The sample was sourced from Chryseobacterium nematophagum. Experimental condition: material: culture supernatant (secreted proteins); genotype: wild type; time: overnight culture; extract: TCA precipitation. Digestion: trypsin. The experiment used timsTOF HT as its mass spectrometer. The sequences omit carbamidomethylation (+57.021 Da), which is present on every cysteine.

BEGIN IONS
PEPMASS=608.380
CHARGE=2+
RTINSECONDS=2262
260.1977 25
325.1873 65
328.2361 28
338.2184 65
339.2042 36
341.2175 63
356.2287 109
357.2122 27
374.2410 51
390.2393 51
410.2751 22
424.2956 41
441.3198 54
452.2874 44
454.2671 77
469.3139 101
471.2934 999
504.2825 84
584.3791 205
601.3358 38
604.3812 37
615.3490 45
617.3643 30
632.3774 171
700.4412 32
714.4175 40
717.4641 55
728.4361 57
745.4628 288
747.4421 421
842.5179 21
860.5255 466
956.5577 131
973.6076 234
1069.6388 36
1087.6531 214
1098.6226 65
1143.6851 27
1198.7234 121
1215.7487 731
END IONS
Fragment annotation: [(471.2934, "y_4"), (1215.7487, "precursor"), (860.5255, "y_7"), (747.4421, "y_6"), (745.4628, "b_6"), (973.6076, "y_8"), (1087.6531, "y_9"), (584.3791, "y_5"), (632.3774, "b_5"), (956.5577, "b_8"), (356.2287, "b_3"), (469.3139, "b_4"), (504.2825, "int NILY"), (454.2671, "y_4-NH3"), (325.1873, "int IPN"), (338.2184, "b_3-H2O"), (341.2175, "int NIL"), (728.4361, "b_6-NH3"), (717.4641, "a_6"), (441.3198, "a_4"), (374.2410, "y_3"), (390.2393, "int ILY"), (615.3490, "b_5-NH3"), (452.2874, "b_4-NH3"), (604.3812, "a_5"), (339.2042, "b_3-NH3"), (1069.6388, "b_9"), (328.2361, "a_3"), (357.2122, "y_3-NH3"), (260.1977, "y_2"), (842.5179, "b_7")]
ID: KNILYIPNIK
Posterior probability: 0.99
Modifications: none | Elemental formula: C58H98N14O14 | Theoretical neutral mass: 1214.7387 Da | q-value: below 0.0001 | Observed mass: 1214.745 Da | Order taken from the database: none